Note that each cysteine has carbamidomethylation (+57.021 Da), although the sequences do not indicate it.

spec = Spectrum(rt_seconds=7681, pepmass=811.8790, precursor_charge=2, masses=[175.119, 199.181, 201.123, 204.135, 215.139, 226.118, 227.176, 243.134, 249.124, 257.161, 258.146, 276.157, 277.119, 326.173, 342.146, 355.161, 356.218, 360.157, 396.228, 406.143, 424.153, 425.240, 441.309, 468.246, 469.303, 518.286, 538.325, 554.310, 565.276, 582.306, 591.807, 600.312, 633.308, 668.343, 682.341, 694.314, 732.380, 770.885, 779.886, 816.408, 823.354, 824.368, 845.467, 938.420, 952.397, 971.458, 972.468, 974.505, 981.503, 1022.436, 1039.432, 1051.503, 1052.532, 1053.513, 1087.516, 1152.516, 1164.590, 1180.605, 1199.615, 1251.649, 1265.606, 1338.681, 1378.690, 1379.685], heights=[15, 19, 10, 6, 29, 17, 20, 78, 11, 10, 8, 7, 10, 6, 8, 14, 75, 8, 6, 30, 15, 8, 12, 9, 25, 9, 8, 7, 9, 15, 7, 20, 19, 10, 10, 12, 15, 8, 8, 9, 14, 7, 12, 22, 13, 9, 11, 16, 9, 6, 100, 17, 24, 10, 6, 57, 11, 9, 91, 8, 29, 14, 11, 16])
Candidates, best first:
1. EFM(ox)PQEIVDLEEK | 0.90
Modified residues: oxidation on M3 | Theoretical neutral mass: 1621.7545 Da | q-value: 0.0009 | Residues whose order the peaks leave open: E1-F2, P4-Q5, L10-E11, E12-K13
Peak assignments:
y2: 276.157
y4: 518.286
y5: 633.308
y6: 732.380
y7: 845.467
y8: 974.505
y10: 1199.615
y10 2+: 600.312
b2: 277.119
b3: 424.153
y2-H2O: 258.146
y10-NH3 2+: 591.807
b3-CH4SO: 360.157
b3-H2O: 406.143
a2: 249.124
precursor-CH4SO 2+: 779.886
internal-PQE: 355.161
internal-PQEI: 468.246
internal-PQEIVD: 682.341

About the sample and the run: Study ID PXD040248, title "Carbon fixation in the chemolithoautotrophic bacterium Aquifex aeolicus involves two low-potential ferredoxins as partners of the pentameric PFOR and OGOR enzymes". Sample origin: Aquifex aeolicus. Experimental condition: strain: VF5; material: cells; medium: SME mineral medium with thiosulfate under H2/CO2; time: late exponential phase; extract: total protein extract (5% SDS), S-Trap digestion. Digestion was done with trypsin. MS/MS on Q Exactive, fragmentation by HCD.